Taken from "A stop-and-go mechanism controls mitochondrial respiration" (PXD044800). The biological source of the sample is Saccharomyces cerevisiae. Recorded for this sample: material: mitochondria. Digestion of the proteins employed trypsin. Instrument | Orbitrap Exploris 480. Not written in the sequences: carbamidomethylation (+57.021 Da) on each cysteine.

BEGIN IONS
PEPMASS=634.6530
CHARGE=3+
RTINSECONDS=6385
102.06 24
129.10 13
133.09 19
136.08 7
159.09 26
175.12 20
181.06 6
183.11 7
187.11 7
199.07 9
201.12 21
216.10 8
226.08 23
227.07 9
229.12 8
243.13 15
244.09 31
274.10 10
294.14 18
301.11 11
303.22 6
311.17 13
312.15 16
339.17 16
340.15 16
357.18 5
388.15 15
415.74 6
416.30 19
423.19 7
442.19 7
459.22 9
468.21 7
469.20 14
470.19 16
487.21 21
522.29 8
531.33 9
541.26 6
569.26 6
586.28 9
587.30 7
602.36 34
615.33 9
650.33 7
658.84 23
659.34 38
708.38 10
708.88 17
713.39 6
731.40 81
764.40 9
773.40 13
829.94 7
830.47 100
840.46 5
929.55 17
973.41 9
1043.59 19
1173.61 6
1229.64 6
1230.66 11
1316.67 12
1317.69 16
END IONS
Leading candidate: no peptide assigned